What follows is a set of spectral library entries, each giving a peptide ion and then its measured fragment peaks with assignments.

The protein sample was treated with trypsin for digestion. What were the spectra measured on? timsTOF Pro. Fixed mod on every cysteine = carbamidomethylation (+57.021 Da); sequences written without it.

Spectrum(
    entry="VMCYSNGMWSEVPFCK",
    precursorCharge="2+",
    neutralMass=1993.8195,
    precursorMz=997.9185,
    ions=[(307.142,490,"y2"),(391.145,375,"b3"),(406.163,315),(464.200,443),(551.265,9999,"y4"),(574.269,359),(576.221,433),(623.230,372,"b5-H2O"),(650.333,981,"y5"),(650.358,315),(681.260,459),(696.210,385),(755.286,344,"b6"),(758.384,309),(780.391,546),(795.280,837,"b7-NH3"),(854.436,330),(866.407,1723,"y7"),(866.443,462),(874.859,666),(882.865,1516,"y14(2+)"),(884.362,501),(892.364,344),(926.324,422,"b8-NH3"),(943.346,469,"b8"),(945.428,323),(988.902,380,"precursor-H2O(2+)"),(989.925,383),(990.414,663),(990.463,509),(1052.491,1697,"y8"),(1240.557,1366,"y10"),(1345.504,724,"b11"),(1354.599,737,"y11"),(1441.611,726,"y12"),(1444.569,464,"b12"),(1447.571,330),(1604.689,307,"y13"),(1994.829,5561,"precursor"),(2996.826,527)]
)
Match confidence: high, 99%

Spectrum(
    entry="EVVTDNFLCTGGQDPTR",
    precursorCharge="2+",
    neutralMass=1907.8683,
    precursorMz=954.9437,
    ions=[(328.187,867,"b3"),(373.219,2658,"y3"),(429.235,662,"b4"),(478.193,728,"int(TDNF)"),(488.248,2469,"y4"),(526.251,732,"b5-H2O"),(544.261,998,"b5"),(591.281,762),(616.305,800,"y5"),(641.277,1152,"b6-NH3"),(658.305,1664,"b6"),(673.325,2639,"y6"),(683.317,673,"y12(2+)"),(706.307,939),(730.346,5097,"y7"),(760.352,646),(787.355,3725,"b7-H2O"),(791.353,1467,"y14(2+)"),(805.374,3764,"b7"),(831.395,5527,"y8"),(841.387,1577),(900.431,1330),(918.456,1717,"b8"),(991.425,9423,"y9"),(1060.460,663),(1078.485,1059,"b9"),(1104.510,6269,"y10"),(1179.531,793,"b10"),(1251.576,2287,"y11"),(1365.621,1795,"y12"),(1480.645,1423,"y13"),(1553.741,601),(1563.677,1159,"y14-H2O"),(1581.703,701,"y14"),(1582.700,3198),(1664.757,1005),(1680.764,3430,"y15"),(1872.842,1111),(1890.851,3420),(1908.879,9999,"precursor")]
)
Match confidence: high, 99%